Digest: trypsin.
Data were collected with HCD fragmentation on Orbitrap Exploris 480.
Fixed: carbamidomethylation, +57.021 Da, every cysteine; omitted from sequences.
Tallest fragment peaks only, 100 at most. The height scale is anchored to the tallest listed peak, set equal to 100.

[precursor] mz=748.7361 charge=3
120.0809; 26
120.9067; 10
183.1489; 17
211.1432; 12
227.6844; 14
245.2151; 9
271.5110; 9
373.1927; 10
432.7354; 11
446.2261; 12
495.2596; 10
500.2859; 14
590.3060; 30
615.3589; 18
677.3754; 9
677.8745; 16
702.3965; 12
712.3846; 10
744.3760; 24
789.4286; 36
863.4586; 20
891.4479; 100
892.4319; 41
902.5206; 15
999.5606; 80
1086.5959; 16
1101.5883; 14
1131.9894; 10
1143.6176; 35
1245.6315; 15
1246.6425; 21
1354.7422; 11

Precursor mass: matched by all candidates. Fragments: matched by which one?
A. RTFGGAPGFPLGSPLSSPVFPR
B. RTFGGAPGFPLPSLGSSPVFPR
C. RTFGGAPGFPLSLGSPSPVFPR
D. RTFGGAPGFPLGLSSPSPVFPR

Answer: A

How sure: high, 99%
Ions assigned:
615.3589 y5
702.3965 y6
789.4286 y7
902.5206 y8
999.5606 y9
500.2859 y9^2
1086.5959 y10
1143.6176 y11
677.3754 y13^2
863.4586 y17^2
590.3060 b6
744.3760 b8
891.4479 b9
446.2261 b9^2
1101.5883 b11
1245.6315 b13
183.1489 int. PL-CO
211.1432 int. PL
120.0809 Imm-F
1246.6425 b13 iso1